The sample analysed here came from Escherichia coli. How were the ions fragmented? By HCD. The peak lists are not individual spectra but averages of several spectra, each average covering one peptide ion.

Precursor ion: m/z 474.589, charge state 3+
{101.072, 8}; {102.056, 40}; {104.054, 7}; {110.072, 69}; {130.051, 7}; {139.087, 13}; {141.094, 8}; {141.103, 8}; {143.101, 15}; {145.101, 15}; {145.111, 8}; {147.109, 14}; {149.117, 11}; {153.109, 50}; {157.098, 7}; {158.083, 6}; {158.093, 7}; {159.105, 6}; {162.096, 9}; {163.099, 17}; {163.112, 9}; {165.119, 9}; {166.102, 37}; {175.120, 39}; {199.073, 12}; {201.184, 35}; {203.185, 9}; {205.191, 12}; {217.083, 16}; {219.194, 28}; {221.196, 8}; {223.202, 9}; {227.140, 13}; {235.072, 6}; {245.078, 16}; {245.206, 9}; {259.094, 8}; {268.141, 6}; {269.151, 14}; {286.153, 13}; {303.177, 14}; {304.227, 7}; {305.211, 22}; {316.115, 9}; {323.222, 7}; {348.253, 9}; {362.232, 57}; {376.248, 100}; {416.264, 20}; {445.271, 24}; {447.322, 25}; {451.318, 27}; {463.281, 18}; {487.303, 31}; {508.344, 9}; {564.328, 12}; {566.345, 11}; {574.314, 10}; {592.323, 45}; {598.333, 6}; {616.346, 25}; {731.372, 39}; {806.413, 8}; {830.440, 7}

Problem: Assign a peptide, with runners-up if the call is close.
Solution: (+304.21)-ASEVDEALQR
Confidence: almost certain, 99%
Also possible: none close

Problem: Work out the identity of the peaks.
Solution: 175.120 y1+; 303.177 y2+; 416.264 y3+; 487.303 y4+; 616.346 y5+; 731.372 y6+; 830.440 y7+; 376.248 b1+; 463.281 b2+; 592.323 b3+; 806.413 b5+; 158.093 y1-NH3+; 286.153 y2-NH3+; 598.333 y5-H2O+; 445.271 b2-H2O+; 574.314 b3-H2O+; 348.253 a1+; 564.328 a3+; 316.115 internal-DEA; 101.072 immonium Q; 102.056 immonium E; 305.211 whole tag

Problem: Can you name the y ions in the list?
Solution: y1, y2, y3, y4, y5, y6 and y7.

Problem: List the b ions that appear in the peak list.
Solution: b1, b2, b3 and b5.